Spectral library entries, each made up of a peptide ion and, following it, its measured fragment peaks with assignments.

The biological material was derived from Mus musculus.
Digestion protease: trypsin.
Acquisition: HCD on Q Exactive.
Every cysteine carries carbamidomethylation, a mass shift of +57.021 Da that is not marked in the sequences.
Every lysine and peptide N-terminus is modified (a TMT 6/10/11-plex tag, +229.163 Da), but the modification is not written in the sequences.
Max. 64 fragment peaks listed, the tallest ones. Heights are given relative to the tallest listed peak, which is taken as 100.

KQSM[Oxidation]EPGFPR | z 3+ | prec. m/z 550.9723
[101.071, 5](imm(Q)) [102.055, 5](imm(E))
[110.072, 14] [112.087, 8](imm(R-NH3))
[115.087, 11] [120.081, 33](imm(F))
[136.075, 5] [140.082, 8]
[158.092, 7](y1-NH3) [165.102, 8]
[175.119, 32](y1) [176.159, 4]
[230.170, 42](tag ion) [248.181, 12]
[255.145, 31](y2-NH3) [272.171, 8](y2)
[276.657, 5] [280.220, 13]
[294.217, 7](b1++) [315.739, 26]
[326.693, 4] [336.645, 5]
[337.558, 5] [344.249, 8]
[358.247, 9](b2++) [366.760, 8]
[376.276, 16] [387.765, 24]
[392.764, 6] [401.211, 4]
[401.763, 10](b3++) [433.296, 18]
[443.281, 5] [451.795, 7]
[458.359, 5] [459.314, 6]
[459.548, 5] [473.328, 10]
[493.805, 11] [504.334, 11]
[507.802, 26] [517.785, 5]
[518.788, 8] [529.639, 100](precursor-CH4SO+++)
[531.299, 8] [571.298, 10]
[573.313, 43](y5) [575.371, 7]
[584.839, 28] [644.376, 19]
[658.372, 11] [659.355, 6]
[659.493, 5] [659.882, 6]
[661.130, 5] [661.533, 6]
[714.891, 7] [715.392, 39]
[759.377, 8] [960.448, 16]
[1000.479, 6](y9-CH4SO) [1031.586, 6]
[1033.140, 5] [1272.652, 7]
Estimated probability: 0.99

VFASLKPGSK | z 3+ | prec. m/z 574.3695
[102.055, 4] [110.071, 20]
[120.081, 17](imm(F)) [136.075, 23]
[136.700, 2] [173.149, 5]
[175.118, 7] [175.156, 3]
[176.159, 4] [186.153, 6]
[188.160, 6] [213.087, 3]
[229.166, 3] [230.170, 100](tag ion)
[248.180, 34] [258.461, 3]
[301.243, 13](a1) [313.244, 2]
[315.260, 2] [329.238, 19](b1)
[337.493, 3] [343.254, 4]
[376.275, 23](y1) [404.198, 3]
[442.325, 2] [445.306, 3]
[458.472, 2] [459.661, 3]
[463.310, 5](y2) [473.302, 4]
[475.342, 4] [476.307, 7](b2)
[487.823, 7](y5++) [489.253, 3]
[520.328, 5](y3) [530.279, 3]
[538.864, 6] [546.354, 3]
[547.343, 7](b3) [552.862, 15](b6++)
[587.881, 4](y7++) [617.381, 48](y4)
[623.399, 4](y8++) [634.375, 7](b4)
[661.291, 2] [661.715, 3]
[682.422, 4] [696.933, 11](y9++)
[746.469, 4] [747.459, 5](b5)
[764.484, 5] [776.486, 4]
[781.984, 9] [782.485, 19]
[817.518, 2] [946.592, 3]
[947.591, 5] [949.601, 3]
[950.599, 3] [1031.011, 3]
[1031.838, 3] [1033.474, 3]
[1406.832, 4] [1412.861, 3]
Estimated probability: 0.99

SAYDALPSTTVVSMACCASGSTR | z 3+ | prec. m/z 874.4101
[104.053, 3](imm(M)) [133.043, 5](imm(C(cam)))
[138.054, 4] [139.086, 3]
[157.097, 10](internal PS-CO) [158.092, 3](y1-NH3)
[167.081, 10](internal PS-H2O) [173.128, 3](internal TV-CO)
[175.118, 14](y1) [185.092, 25](internal PS)
[201.123, 4](internal TV) [219.079, 3](internal SM)
[230.170, 10](tag ion) [232.074, 3](internal AC)
[248.180, 3] [250.118, 14]
[268.128, 15] [276.166, 5](y2)
[301.096, 4] [304.161, 4]
[317.201, 3](b1) [321.068, 3](internal CC)
[325.150, 6] [333.155, 5]
[351.165, 37] [363.198, 3](y3)
[369.175, 15] [376.275, 12]
[388.238, 5](b2) [392.104, 3](internal ACC)
[416.251, 5] [420.219, 10](y4)
[425.728, 4] [468.244, 3]
[473.327, 8] [507.251, 10](y5)
[551.301, 4](b3) [558.817, 3]
[570.380, 12] [578.288, 6](y6)
[600.807, 6] [609.812, 5]
[657.411, 7] [666.327, 38](b4)
[672.364, 3] [713.885, 3]
[722.889, 4] [737.364, 61](b5)
[738.315, 7](y7) [822.453, 10](a6)
[831.496, 3] [842.457, 4]
[849.446, 3] [850.448, 100](b6)
[860.452, 4] [860.954, 5]
[898.348, 16](y8) [969.385, 19](y9)
[1034.534, 3](b8) [1100.425, 10](y10)
[1187.457, 22](y11) [1218.618, 5](b10-H2O)
[1286.525, 18](y12) [1385.594, 3](y13)
Estimated probability: 0.99

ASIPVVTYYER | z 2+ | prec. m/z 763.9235
[102.055, 7](imm(E)) [110.071, 8]
[112.087, 8](imm(R-NH3)) [116.071, 7]
[136.075, 68](imm(Y)) [158.092, 10](y1-NH3)
[169.133, 15](internal PV-CO) [173.149, 6]
[175.119, 74](y1) [186.153, 6]
[188.159, 7] [197.128, 20](internal PV)
[213.087, 5] [230.170, 84](tag ion)
[237.123, 5](internal TY-CO) [248.180, 12]
[265.118, 12](internal TY) [269.124, 8]
[273.212, 27](a1) [287.134, 9](y2-NH3)
[293.112, 11](internal YE) [296.196, 14](internal PVV)
[299.691, 15] [301.207, 40](b1)
[304.161, 6](y2) [307.092, 12]
[360.243, 20](a2) [370.228, 10](b2-H2O)
[376.275, 23] [379.233, 12]
[388.238, 100](b2) [397.243, 10](internal SIPV)
[398.759, 6] [436.134, 10]
[440.278, 7] [449.283, 6]
[450.197, 15](y3-NH3) [455.317, 5]
[473.327, 39](a3) [483.311, 11](b3-H2O)
[489.359, 12] [501.322, 68](b3)
[519.171, 10] [542.295, 6]
[598.375, 6](b4) [618.401, 6]
[630.286, 7](y4) [669.448, 6](a5)
[697.443, 39](b5) [705.432, 16]
[731.333, 7](y5) [796.511, 17](b6)
[830.401, 8](y6) [879.547, 11](b7-H2O)
[897.558, 13](b7) [1009.497, 7](y8-NH3)
[1026.523, 82](y8) [1139.607, 9](y9)
[1226.640, 25](y10) [1297.676, 15]
[1351.694, 5] [1368.714, 21]
[1369.712, 37] [1371.723, 29]
Estimated probability: 0.99

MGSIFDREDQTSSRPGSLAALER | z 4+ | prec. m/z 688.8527
[102.055, 17](imm(E)) [110.071, 28]
[112.087, 24](imm(R-NH3)) [115.087, 17]
[116.071, 12] [120.081, 58](imm(F))
[133.043, 9] [136.075, 16]
[155.081, 10](internal PG) [158.092, 16](y1-NH3)
[175.119, 100](y1) [230.170, 64](tag ion)
[248.180, 66] [269.124, 10]
[361.210, 10](b1) [374.214, 12]
[376.275, 22] [457.258, 8](y9++)
[471.312, 13] [473.327, 10]
[488.282, 10](y4) [505.263, 28](b3)
[518.775, 9](b7++) [542.349, 19]
[559.319, 17](y5) [590.351, 9](a4)
[604.816, 8] [613.386, 23]
[613.965, 18](b14+++) [618.347, 28](b4)
[619.311, 7] [622.342, 8](y12++)
[624.987, 32](y17+++) [640.809, 59](b9++)
[672.402, 9](y6) [672.864, 13](y13++)
[677.845, 8] [684.348, 10](precursor-H2O++++)
[684.597, 12](precursor-NH3++++) [704.837, 9](b10++)
[716.370, 9] [728.381, 13](y14-NH3++)
[736.893, 45](y14++) [755.707, 15](b19+++)
[759.433, 7](y7) [765.415, 8](b5)
[770.055, 15] [779.387, 23](b20+++)
[794.406, 13](y15++) [798.066, 10](y22+++)
[798.878, 7](b12++) [807.751, 9]
[816.456, 12](y8) [817.083, 9](b21+++)
[850.764, 9] [850.906, 11]
[858.927, 15](y16++) [860.093, 15](b22+++)
[865.424, 12] [865.758, 30]
[880.442, 21](b6) [911.931, 11](b14-NH3++)
[913.509, 60](y9) [985.976, 8](y18-NH3++)
Estimated probability: 0.99